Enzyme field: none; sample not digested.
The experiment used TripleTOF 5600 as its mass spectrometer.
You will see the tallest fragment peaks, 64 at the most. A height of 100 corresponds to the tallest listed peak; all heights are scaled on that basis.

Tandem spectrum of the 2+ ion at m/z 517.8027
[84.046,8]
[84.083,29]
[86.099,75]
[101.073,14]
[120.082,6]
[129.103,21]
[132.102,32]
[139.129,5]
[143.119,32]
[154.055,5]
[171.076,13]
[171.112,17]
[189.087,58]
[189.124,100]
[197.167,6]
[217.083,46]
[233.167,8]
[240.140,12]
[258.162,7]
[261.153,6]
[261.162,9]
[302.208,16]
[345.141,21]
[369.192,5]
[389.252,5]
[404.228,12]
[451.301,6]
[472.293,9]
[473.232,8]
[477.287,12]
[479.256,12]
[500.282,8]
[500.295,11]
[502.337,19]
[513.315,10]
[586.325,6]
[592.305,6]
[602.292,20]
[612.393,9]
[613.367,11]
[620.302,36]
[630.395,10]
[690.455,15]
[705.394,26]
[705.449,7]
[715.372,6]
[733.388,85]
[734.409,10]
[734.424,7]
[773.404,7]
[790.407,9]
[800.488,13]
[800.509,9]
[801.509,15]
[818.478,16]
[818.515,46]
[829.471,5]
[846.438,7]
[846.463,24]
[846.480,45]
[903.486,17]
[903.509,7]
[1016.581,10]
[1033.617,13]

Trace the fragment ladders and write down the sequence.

The precursor m/z of 517.8027 at charge 2+ translates to a neutral mass of 1033.591 Da.

Reading from the C-terminal end, the y series starts at water plus a proton (19.018):
y1 132.102: +113.084 = L/I
y2 189.124: +57.022 = G
y3 302.208: +113.084 = L/I
y 690.455: +388.247 = a stretch of undetermined residues
y 818.515: +128.060 = Q
Intact peptide (MH+) less the final y ion: 216.08 = possibly C + L/I, or D + T, or E + S (order not shown)

b fragments, read from the N-terminus, starting with one proton (1.007):
b2 217.083: +216.076 = possibly C + L/I, or D + T, or E + S (order not shown)
b3 345.141: +128.058 = Q
b4 473.232: +128.091 = K
b5 620.302: +147.070 = F
b6 733.388: +113.086 = L/I
b7 846.480: +113.092 = L/I
b8 903.486: +57.006 = G
From the final b ion to the full peptide (MH+, water subtracted): 113.10 = L/I

That gives {216.076}QKFLLGL; these steps do not settle the rest. Leu and Ile weigh the same, so both are written L.

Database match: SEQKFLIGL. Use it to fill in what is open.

SE accounts for the 216.076 gap (calc. 216.075).
The whole peptide comes to 1033.581 Da, against 1033.591 measured.

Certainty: 99%
Ion assignments:
84.05 → immonium E-H2O
120.08 → immonium F
132.10 → y1
171.11 → y2-H2O
189.09 → a2
189.12 → y2
217.08 → b2
233.17 → internal FL-CO
261.16 → internal FL
302.21 → y3
345.14 → b3
389.25 → internal KFL
404.23 → internal QKF
473.23 → b4
502.34 → internal KFLI
602.29 → b5-H2O
620.30 → b5
690.46 → y6
705.39 → a6
715.37 → b6-H2O
733.39 → b6
818.48 → a7
818.52 → y7
846.48 → b7
903.49 → b8